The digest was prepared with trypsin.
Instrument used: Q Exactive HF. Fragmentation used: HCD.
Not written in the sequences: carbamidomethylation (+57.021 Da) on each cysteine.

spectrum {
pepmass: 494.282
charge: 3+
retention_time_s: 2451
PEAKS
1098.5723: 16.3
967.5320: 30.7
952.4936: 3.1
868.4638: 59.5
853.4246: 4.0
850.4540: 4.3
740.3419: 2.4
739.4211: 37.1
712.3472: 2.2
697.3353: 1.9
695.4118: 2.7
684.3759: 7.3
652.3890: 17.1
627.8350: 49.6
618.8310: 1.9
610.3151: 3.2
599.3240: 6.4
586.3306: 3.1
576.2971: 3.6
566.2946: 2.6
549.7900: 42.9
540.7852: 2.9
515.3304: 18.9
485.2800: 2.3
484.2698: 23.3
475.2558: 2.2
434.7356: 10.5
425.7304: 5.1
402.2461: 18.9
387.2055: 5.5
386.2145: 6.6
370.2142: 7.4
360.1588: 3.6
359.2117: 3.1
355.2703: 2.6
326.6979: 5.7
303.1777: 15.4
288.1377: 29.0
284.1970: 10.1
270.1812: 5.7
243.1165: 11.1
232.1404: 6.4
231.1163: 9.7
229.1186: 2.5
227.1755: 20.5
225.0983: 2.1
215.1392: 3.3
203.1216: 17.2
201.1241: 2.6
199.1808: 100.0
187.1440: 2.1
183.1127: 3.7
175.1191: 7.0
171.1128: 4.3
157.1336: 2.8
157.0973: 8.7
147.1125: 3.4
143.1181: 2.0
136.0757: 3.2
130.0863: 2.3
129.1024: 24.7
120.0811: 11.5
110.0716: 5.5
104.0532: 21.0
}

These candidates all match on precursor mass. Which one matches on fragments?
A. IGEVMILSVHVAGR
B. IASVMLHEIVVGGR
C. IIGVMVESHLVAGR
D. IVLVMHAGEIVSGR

The answer is IIGVMVESHLVAGR, option C. The b and y ion matches total 6 for A, 3 for B, 20 for C and 3 for D.

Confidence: 99%
Peak annotations:
- y1+, 175.12
- y2+, 232.14
- y3+, 303.18
- y4+, 402.25
- y5+, 515.33
- y6+, 652.39
- y6++, 326.70
- y7+, 739.42
- y7++, 370.21
- y8+, 868.46
- y8++, 434.74
- y9+, 967.53
- y9++, 484.27
- y10+, 1098.57
- y10++, 549.79
- y11++, 599.32
- y12++, 627.84
- y13++, 684.38
- b2+, 227.18
- b3+, 284.20
- y8-H2O+, 850.45
- y8-H2O++, 425.73
- y10-H2O++, 540.79
- y12-H2O++, 618.83
- a2+, 199.18
- int(GV-CO), 129.10
- int(IG-CO), 143.12
- int(GV), 157.10
- int(IG), 171.11
- int(VE-CO), 201.12
- int(VM-CO), 203.12
- int(SH), 225.10
- int(VE), 229.12
- int(VM), 231.12
- int(IGV), 270.18
- int(GVM), 288.14
- int(MVE), 360.16
- int(GVMV), 387.21
- imm(M), 104.05
- imm(H), 110.07